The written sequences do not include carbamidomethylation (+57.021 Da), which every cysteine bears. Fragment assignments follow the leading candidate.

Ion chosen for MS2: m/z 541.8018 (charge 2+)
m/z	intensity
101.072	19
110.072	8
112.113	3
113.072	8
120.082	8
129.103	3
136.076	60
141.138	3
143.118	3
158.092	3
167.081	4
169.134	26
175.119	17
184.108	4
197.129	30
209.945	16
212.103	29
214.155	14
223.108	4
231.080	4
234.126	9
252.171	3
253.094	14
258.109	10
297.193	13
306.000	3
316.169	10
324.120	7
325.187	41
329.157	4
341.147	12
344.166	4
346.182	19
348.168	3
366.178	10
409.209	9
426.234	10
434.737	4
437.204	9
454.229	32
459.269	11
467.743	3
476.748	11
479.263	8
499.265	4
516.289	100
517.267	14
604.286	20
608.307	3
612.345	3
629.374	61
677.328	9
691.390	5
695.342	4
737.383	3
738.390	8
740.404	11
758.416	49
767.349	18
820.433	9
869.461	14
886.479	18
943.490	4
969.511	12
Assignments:
- y1, 175.119
- y3, 346.182
- y4, 459.269
- y5, 516.289
- y6, 629.374
- y7, 758.416
- y8, 886.479
- y9, 943.490
- b2, 197.129
- b3, 325.187
- b4, 454.229
- y1-NH3, 158.092
- y3-NH3, 329.157
- y5-NH3, 499.265
- y6-NH3, 612.345
- y7-H2O, 740.404
- y8-H2O++, 434.737
- b4-NH3, 437.204
- a1, 112.113
- a2, 169.134
- a3, 297.193
- a4, 426.234
- int. QE, 258.109
- immonium Q, 101.072
Proposed peptides:
* [+26.0157]-LGQEIGLGNR, probability 85%
PTMs: an acetaldehyde adduct on the N-terminus | Theoretical neutral mass: 1081.5880 Da | Matched intensity: 56% | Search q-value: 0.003 | Source protein: Pyruvate:ferredoxin oxidoreductase (pfo, Q183B6) | Location: 547-556 | Order not shown by the fragments: G8-N9

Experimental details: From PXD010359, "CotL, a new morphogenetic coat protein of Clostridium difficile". Material from Clostridioides difficile 630 was analysed. Proteins were proteolysed with trypsin. Acquisition: HCD on Q Exactive HF.